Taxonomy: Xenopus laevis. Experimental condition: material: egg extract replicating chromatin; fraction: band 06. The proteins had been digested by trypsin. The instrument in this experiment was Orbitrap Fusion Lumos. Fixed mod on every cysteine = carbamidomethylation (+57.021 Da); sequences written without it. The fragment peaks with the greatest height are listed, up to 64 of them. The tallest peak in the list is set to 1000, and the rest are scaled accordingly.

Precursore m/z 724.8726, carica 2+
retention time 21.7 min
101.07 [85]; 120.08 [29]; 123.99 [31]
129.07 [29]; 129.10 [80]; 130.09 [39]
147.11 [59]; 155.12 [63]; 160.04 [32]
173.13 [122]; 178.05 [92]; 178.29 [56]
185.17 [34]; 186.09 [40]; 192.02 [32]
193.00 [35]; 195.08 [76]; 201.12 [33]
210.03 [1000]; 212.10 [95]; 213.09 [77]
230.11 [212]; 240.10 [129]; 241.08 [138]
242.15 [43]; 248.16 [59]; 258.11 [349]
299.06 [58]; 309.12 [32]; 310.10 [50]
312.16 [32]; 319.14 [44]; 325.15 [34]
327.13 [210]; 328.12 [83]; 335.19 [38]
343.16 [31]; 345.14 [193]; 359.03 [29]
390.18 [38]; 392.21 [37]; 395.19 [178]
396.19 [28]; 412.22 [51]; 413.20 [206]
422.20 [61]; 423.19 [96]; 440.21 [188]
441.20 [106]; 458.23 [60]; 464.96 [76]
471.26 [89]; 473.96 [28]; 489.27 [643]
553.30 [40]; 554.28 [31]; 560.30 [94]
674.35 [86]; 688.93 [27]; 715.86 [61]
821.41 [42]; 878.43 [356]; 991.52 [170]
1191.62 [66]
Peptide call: QESIIGFNAPGSTK
P(correct): 0.99
PTMs: none; Molecular formula: C63H101N17O22; Precursor mass error: -0.0 ppm; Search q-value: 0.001; Protein's organism: Xenopus laevis
Identified fragments:
m/z 147.11: y1
m/z 248.16: y2
m/z 335.19: y3
m/z 392.21: y4
m/z 489.27: y5
m/z 560.30: y6
m/z 674.35: y7
m/z 821.41: y8
m/z 878.43: y9
m/z 991.52: y10
m/z 258.11: b2
m/z 345.14: b3
m/z 458.23: b4
m/z 129.10: y1-H2O
m/z 130.09: y1-NH3
m/z 471.26: y5-H2O
m/z 240.10: b2-H2O
m/z 241.08: b2-NH3
m/z 327.13: b3-H2O
m/z 328.12: b3-NH3
m/z 440.21: b4-H2O
m/z 441.20: b4-NH3
m/z 553.30: b5-H2O
m/z 554.28: b5-NH3
m/z 101.07: a1
m/z 230.11: a2
m/z 715.86: p-H2O++
m/z 173.13: internal-SI-CO
m/z 186.09: internal-NA
m/z 201.12: internal-SI
m/z 319.14: internal-GFN
m/z 343.16: internal-PGST
m/z 390.18: internal-GFNA
m/z 120.08: immonium F